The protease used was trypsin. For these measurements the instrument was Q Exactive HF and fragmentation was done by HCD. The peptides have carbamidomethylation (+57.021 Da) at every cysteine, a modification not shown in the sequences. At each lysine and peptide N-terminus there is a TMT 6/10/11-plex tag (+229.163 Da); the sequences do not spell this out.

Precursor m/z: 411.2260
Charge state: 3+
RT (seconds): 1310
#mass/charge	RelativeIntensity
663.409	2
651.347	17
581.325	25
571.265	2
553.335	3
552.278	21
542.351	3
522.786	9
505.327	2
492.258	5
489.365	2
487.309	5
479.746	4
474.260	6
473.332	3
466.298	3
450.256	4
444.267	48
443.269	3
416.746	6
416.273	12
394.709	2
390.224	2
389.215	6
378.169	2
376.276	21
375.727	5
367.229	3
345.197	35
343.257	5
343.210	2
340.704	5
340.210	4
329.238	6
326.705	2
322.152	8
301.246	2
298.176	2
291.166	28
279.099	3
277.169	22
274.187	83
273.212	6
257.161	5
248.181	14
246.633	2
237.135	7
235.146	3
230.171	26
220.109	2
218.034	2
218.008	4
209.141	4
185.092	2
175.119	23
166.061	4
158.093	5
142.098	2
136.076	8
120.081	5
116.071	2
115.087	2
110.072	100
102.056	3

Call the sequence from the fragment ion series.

Neutral mass 1230.656 Da (precursor m/z 411.2260, 3+).

The y series is read from the C-terminus and starts from water plus a proton (19.018):
y1 175.119: +156.101 = R
y2 274.187: +99.068 = V
y3 389.215: +115.028 = D
y4 552.278: +163.063 = Y
y5 651.347: +99.069 = V
The whole peptide (MH+) lies 580.32 above the last y ion, matching an unresolved gap

The b series is read from the N-terminus and starts from a proton (1.007):
b1 345.197: +344.190 = D with the terminal +229.16
b2 444.267: +99.070 = V
b3 581.325: +137.058 = H

The match is DVHVYDVR (calculated mass 1230.656 Da).

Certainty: firm
Marked peaks: y1 at 175.119, y2 at 274.187, y3 at 389.215, y4 at 552.278, y5 at 651.347, y6^2+ at 394.709, b1 at 345.197, b2 at 444.267, b3 at 581.325, b3^2+ at 291.166, b4^2+ at 340.704, b6^2+ at 479.746, y1-NH3 at 158.093, y2-NH3 at 257.161, a2 at 416.273, a3 at 553.335, internal VH-CO at 209.141, internal VH at 237.135, internal YD at 279.099, internal VYD at 378.169, immonium H at 110.072, immonium Y at 136.076, intact tag at 230.171